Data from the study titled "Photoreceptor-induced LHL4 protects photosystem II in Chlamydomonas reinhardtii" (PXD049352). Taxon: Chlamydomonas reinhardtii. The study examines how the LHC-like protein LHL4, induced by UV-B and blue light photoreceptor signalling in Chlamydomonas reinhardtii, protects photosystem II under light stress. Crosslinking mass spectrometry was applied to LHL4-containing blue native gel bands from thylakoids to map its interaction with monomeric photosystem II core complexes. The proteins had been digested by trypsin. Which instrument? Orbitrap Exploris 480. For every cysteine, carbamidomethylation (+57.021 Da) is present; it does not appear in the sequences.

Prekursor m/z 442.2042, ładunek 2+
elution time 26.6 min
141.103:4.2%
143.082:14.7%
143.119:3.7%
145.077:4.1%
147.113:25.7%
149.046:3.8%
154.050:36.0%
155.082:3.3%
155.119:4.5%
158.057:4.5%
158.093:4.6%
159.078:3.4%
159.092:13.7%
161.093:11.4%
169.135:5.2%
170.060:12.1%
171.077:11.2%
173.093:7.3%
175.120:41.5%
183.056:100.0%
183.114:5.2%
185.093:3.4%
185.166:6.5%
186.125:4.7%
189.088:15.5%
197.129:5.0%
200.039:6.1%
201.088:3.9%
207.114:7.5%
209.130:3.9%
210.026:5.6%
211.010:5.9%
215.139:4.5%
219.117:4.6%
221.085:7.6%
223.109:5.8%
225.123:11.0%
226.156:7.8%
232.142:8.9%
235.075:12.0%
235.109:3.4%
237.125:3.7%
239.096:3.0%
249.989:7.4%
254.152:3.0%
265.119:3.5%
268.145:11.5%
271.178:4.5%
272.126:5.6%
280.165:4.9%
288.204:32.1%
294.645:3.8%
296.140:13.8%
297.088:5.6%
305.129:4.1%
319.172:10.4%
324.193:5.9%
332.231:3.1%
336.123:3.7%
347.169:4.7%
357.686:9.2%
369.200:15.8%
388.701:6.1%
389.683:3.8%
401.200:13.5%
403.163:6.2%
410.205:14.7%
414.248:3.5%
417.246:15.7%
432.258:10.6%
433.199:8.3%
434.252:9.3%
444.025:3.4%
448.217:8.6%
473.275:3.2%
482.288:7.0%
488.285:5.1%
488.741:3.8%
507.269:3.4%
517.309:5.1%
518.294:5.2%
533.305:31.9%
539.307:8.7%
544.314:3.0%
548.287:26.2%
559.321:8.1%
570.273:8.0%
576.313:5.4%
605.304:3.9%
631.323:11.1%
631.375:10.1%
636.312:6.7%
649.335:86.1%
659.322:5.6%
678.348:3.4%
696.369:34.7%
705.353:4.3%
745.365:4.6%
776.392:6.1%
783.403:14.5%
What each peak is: 175.12 y1 | 288.20 y2 | 417.25 y3 | 548.29 y4 | 649.34 y5 | 235.08 b2 | 336.12 b3 | 158.09 y1-17 | 271.18 y2-17 | 631.32 y5-18 | 389.68 y6-18(2+) | 171.08 b2-64 | 272.13 b3-64 | 403.16 b4-64 | 410.21 precursor-64(2+) | 433.20 precursor-18(2+)
Candidate peptides:
- SM[+15.9949]TMEIR (confidence 99%)
Mods: oxidation on M2 | Chemical formula: C34H62N10O13S2 | Precursor mass error: -0.1 ppm | Matched intensity: 28% | Bond coverage: 5 of 6 | Protein: Succinate dehydrogenase [ubiquinone] flavoprotein subunit, mitochondrial (CHLRE_14g619133v5, A8HP06) | Position in protein: 334-340 | Measured neutral mass: 882.394 Da
Likely interfering peptide: TSYTIGSR, 2+, precursor 442.73. Ions: 189.09 b2 | 319.17 y3 | 432.26 y4 | 533.31 y5 | 696.37 y6 | 783.40 y7